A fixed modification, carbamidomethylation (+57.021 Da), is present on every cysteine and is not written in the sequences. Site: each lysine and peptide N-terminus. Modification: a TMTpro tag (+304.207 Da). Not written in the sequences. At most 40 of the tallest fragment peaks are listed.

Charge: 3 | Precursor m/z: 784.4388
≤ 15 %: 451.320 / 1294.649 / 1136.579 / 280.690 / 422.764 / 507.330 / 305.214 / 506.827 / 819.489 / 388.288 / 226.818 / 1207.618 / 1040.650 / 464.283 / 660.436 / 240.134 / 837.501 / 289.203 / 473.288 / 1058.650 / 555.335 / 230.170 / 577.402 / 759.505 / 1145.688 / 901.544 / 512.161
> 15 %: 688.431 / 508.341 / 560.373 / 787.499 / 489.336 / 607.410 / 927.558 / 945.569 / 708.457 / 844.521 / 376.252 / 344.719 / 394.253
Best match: AIAQVGTISANSD(-h2o)ETVGK
Posterior probability: 45%
Other candidates: AIAQVGTISANS(-h2o)DETVGK (30%); AIAQVGTIS(-h2o)ANSDETVGK (10%)
Explained peaks for the first candidate: 451.320 is y1, 508.341 is y2, 607.410 is y3, 708.457 is y4, 837.501 is y5, 376.252 is b1, 489.336 is b2, 560.373 is b3, 688.431 is b4, 787.499 is b5, 844.521 is b6, 945.569 is b7, 1058.650 is b8, 1145.688 is b9, 819.489 is y5-H2O, 927.558 is b7-H2O, 1040.650 is b8-H2O, 660.436 is a4, 759.505 is a5, 305.214 is tag ion

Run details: The protein sample was treated with trypsin for digestion. Spectra were acquired on Orbitrap Fusion Lumos.